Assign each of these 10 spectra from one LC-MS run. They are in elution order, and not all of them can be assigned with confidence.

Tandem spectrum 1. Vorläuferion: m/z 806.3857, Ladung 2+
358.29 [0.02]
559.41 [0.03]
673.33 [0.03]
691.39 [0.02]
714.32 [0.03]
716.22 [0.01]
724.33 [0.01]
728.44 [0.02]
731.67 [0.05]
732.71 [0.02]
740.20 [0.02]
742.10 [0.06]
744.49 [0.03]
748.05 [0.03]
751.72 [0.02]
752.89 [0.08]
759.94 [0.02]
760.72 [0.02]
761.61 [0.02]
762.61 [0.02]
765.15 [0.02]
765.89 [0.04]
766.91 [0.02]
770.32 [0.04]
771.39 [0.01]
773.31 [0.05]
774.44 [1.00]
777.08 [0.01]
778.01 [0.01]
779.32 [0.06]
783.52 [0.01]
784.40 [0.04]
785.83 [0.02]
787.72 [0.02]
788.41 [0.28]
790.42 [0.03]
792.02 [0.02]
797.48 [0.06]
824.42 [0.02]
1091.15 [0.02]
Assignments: 779.32: y6 | 714.32: b4-H2O | 797.48: precursor-H2O++
Proposed sequence: (+229.16)-QLTC(+57.02)TEEM(+15.99)AQR
Probability: 90%

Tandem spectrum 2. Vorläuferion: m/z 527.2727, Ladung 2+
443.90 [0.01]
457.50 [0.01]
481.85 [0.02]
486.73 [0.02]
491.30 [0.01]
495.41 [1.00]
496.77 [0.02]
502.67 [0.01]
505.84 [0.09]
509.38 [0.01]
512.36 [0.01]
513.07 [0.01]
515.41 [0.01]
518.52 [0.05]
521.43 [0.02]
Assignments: 518.52: precursor-H2O++
Proposed sequence: (+229.16)-NLGM(+15.99)SMR
Probability: 30%
Lower-ranked matches: (+229.16)-NLGMSM(+15.99)R, probability 30%
Localization is not certain.

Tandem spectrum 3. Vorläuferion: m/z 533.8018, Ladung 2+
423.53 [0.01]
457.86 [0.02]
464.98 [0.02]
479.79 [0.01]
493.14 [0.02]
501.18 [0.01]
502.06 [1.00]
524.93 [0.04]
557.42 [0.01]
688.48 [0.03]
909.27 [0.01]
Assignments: 557.42: b3 | 688.48: b4 | 493.14: y4-NH3 | 524.93: precursor-H2O++
Proposed sequence: (+229.16)-TILMM(+15.99)GR
Probability: 80%
Lower-ranked matches: (+229.16)-TILM(+15.99)MGR, probability 10%
Localization is not certain.

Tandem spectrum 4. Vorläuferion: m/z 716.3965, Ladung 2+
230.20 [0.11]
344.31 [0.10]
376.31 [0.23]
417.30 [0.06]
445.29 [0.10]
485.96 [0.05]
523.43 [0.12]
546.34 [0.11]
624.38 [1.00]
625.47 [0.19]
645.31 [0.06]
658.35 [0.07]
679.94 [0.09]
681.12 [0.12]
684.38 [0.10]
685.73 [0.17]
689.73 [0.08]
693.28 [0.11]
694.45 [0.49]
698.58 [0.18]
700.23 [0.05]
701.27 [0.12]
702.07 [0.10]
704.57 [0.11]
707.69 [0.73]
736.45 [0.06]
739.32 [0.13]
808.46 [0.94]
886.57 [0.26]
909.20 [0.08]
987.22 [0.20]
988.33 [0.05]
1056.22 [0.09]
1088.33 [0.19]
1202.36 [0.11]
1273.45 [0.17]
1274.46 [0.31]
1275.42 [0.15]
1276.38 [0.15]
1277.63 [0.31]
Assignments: 376.31: y1 | 523.43: y2 | 624.38: y3 | 739.32: y4 | 886.57: y5 | 344.31: b1 | 445.29: b2 | 546.34: b3 | 693.28: b4 | 808.46: b5 | 909.20: b6 | 417.30: a2 | 707.69: precursor-H2O++ | 625.47: y3 isotope
Proposed sequence: (+229.16)-NTTFDTFK(+229.16)
Probability: 99%

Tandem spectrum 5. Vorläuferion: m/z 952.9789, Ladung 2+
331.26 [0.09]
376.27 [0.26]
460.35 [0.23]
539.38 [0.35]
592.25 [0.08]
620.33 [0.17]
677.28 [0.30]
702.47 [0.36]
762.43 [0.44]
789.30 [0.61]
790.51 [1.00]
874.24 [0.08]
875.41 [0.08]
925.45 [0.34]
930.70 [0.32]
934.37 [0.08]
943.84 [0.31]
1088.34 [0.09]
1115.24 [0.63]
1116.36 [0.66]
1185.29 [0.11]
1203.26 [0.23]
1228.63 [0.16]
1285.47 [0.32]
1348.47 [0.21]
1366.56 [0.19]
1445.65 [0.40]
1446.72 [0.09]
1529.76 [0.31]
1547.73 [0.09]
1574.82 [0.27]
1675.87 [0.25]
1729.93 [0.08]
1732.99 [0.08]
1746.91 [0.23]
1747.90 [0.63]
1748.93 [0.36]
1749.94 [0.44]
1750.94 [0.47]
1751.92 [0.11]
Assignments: 376.27: y1 | 539.38: y2 | 702.47: y3 | 789.30: y4 | 1115.24: y6 | 1228.63: y7 | 1285.47: y8 | 1445.65: y9 | 1574.82: y10 | 331.26: b1 | 460.35: b2 | 620.33: b3 | 677.28: b4 | 790.51: b5 | 1116.36: b7 | 1366.56: b9 | 1529.76: b10 | 934.37: y5-H2O | 1348.47: b9-H2O | 592.25: a3 | 943.84: precursor-H2O++ | 1446.72: y9 isotope
Proposed sequence: (+229.16)-TEC(+57.02)GLYYSYYK(+229.16)
Probability: 99%

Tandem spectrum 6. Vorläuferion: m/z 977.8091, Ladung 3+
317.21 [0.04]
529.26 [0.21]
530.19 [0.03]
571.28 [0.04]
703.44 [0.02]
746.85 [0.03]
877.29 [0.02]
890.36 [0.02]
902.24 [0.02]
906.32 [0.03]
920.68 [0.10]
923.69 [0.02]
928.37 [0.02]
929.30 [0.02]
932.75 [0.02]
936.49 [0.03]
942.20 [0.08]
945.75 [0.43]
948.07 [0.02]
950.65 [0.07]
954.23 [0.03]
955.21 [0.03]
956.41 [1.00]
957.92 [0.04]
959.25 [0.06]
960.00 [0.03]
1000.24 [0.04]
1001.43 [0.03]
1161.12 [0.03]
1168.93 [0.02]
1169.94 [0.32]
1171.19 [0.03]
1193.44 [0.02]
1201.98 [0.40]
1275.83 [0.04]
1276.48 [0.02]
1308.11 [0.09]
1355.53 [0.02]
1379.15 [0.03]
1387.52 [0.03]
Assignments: 317.21: y3 | 529.26: y5 | 746.85: y11++ | 1201.98: b17++ | 1308.11: b19++ | 1379.15: b21++ | 890.36: b6-H2O | 530.19: y5 isotope
Proposed sequence: (+229.16)-GISC(+57.02)M(+15.99)NTTLSESPFK(+229.16)C(+57.02)DPDAAR
Probability: 90%

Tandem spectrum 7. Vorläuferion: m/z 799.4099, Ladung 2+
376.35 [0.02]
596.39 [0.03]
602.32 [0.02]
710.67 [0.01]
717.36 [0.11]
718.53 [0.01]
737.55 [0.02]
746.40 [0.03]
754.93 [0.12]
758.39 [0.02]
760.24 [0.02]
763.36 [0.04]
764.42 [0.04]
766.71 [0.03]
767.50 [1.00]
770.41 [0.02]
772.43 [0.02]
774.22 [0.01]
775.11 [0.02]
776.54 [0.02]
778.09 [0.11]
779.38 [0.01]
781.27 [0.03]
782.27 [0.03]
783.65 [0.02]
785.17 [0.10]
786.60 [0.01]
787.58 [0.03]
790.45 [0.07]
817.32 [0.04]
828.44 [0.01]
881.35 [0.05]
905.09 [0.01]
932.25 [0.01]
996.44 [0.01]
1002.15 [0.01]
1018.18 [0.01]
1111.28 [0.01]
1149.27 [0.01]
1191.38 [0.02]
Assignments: 881.35: y6 | 717.36: b4 | 746.40: a5 | 790.45: precursor-H2O++ | 718.53: b4 isotope
Proposed sequence: (+229.16)-GWEDGMLGM(+15.99)K(+229.16)
Probability: 85%

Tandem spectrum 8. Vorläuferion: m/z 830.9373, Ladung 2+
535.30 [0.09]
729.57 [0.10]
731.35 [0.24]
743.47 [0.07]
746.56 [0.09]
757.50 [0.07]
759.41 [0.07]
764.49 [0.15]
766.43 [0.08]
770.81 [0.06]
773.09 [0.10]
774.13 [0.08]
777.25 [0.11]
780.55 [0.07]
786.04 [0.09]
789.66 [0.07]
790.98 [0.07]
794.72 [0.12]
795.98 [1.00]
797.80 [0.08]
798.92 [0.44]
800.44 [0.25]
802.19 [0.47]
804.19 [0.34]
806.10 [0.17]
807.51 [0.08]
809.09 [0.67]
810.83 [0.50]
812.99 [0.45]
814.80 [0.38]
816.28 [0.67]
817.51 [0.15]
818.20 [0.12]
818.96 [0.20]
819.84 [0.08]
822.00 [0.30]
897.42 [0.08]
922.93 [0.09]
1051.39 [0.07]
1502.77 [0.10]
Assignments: 897.42: y6 | 764.49: b4 | 746.56: b4-H2O | 822.00: precursor-H2O++
Proposed sequence: (+229.16)-LEEYTGTMMK(+229.16)
Probability: 50%

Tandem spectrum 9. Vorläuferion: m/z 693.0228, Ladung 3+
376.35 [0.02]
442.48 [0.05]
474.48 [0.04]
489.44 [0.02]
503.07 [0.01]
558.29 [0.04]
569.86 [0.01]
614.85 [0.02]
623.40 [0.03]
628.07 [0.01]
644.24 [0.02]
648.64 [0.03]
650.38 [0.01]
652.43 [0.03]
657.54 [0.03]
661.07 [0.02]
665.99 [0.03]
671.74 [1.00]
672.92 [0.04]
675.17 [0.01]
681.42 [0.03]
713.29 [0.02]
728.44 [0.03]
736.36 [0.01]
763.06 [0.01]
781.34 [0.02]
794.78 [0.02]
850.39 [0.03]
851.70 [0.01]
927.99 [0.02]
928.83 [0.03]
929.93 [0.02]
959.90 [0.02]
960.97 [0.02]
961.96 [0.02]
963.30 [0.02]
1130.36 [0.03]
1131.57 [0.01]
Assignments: 376.35: y1 | 652.43: y3 | 623.40: y8++ | 474.48: b6++
Proposed sequence: (+229.16)-GM(+15.99)LREDSMMEYLK(+229.16)
Probability: 65%
Lower-ranked matches: (+229.16)-GMLREDSMM(+15.99)EYLK(+229.16), probability 15%; (+229.16)-GMLREDSM(+15.99)MEYLK(+229.16), probability 5%
Localization is not certain.

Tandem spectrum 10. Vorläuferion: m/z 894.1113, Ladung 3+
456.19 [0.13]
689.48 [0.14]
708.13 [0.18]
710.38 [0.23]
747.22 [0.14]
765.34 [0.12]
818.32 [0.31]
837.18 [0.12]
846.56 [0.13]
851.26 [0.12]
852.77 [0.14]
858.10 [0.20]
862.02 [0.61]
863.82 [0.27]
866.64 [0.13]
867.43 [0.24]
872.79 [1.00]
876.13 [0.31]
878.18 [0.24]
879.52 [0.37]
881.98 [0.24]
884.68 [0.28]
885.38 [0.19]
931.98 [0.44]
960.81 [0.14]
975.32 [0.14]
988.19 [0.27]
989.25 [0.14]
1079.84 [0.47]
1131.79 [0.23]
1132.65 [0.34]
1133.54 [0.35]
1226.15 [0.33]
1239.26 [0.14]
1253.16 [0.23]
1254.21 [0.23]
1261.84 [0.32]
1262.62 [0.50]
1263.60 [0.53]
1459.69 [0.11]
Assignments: 456.19: y8++ | 931.98: y17++ | 689.48: b4 | 818.32: b5 | 885.38: b14++ | 710.38: y6-NH3
Proposed sequence: (+229.16)-WSSVEAVC(+57.02)GYGSQEALPMRPAR
Probability: 90%

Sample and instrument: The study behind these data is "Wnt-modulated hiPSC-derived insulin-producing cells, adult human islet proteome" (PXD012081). The sample was taken from Homo sapiens. The study tests whether modulating Wnt signalling (WNT3A, WNT4, WNT5A, WNT5B, WNT5A plus WNT5B, or the tankyrase inhibitor G007-LK) helps hiPSC-derived stage 7 insulin-producing cells mature toward adult human islets. Cells from three hiPSC lines at stages S6, S7 day 7, S7 day 14 and Wnt-modulated S7 cells, together with pooled adult human islets, were compared by TMT 11-plex global proteomics. Each LC-MS run is one basic-pH fraction of a multiplexed pool, so each run holds all conditions. The sample: run type: fraction series; material: hiPSC-derived pancreatic endocrine cells and adult pancreatic islets (mixed in TMT pool); extract: basic pH reversed-phase peptide fraction. Proteins were subjected to digestion with trypsin. Spectra from Orbitrap Fusion, fragmentation method CID. MS2 resolution: low (0.5 m/z tolerance).